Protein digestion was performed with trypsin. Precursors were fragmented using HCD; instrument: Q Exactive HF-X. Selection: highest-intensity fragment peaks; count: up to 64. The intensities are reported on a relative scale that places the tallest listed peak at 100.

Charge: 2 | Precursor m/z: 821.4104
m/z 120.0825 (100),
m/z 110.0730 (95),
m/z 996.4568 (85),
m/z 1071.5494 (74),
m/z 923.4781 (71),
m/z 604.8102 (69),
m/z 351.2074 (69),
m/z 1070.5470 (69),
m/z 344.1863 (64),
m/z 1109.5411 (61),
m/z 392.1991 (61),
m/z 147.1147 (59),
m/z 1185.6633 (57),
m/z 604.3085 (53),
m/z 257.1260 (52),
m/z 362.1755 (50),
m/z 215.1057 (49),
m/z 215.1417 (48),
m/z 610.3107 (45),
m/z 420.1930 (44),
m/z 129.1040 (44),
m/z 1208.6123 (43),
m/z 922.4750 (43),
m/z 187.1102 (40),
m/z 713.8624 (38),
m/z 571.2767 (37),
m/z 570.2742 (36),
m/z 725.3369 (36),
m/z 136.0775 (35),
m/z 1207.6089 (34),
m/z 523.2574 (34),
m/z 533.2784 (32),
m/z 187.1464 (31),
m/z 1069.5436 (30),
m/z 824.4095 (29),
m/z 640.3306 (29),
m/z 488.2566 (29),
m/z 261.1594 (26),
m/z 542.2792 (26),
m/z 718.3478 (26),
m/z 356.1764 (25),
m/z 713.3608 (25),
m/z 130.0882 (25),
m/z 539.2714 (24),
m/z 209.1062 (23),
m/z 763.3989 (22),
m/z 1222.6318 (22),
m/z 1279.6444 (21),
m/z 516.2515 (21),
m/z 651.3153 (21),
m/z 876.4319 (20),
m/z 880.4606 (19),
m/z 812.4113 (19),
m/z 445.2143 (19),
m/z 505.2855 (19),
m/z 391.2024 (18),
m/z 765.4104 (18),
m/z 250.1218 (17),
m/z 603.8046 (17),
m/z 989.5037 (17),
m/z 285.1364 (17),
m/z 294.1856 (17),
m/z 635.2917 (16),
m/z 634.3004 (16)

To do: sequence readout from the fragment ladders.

The neutral mass of the precursor (m/z 821.4104, 2+) is 1640.806 Da.

y series, read from the C-terminus, starting from water plus a proton (19.018):
y1 147.1147: +128.0969 = K
y2 261.1594: +114.0447 = N
y3 392.1991: +131.0397 = M
y4 539.2714: +147.0723 = F
y5 610.3107: +71.0393 = A
y6 725.3369: +115.0262 = a mass that would fit D
y7 824.4095: +99.0726 = V
y9 996.4568: +172.0473 = a gap, perhaps D + G
y10 1109.5411: +113.0843 = L/I
y11 1222.6318: +113.0907 = L/I
Step from the last y ion to MH+: 419.18 = a gap, not read here

With a proton (1.007) as the starting point, the b ladder from the N-terminus reads:
b 257.1260: +256.1187 = a mass that would fit Q + Q
b 420.1930: +163.0670 = Y
b 533.2784: +113.0854 = L/I

From these steps alone: <gap 256.1187>YLL<gap 172.0473>V<gap 115.0262>AFMNK. Mass does not tell L from I, so L stands for either.

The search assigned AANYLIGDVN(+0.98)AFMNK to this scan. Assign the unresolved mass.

AAN weighs 256.117, for the gap of 256.1187.
GD weighs 172.048, for the gap of 172.0473.
N(+0.98) weighs 115.027, for the gap of 115.0262.
Peptide mass: 1640.787 Da (calculated).

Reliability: very strong, 99%
Peak identities:
120.08: immonium F
129.10: y1-H2O
130.09: y1-NH3
136.08: immonium Y
147.11: y1
257.13: b3
261.16: y2
391.20: internal NYL
392.20: y3
420.19: b4
505.29: a5
516.25: b5-NH3
533.28: b5
539.27: y4
610.31: y5
725.34: y6
812.41: precursor-H2O^2
824.41: y7
996.46: y9
1109.54: y10
1222.63: y11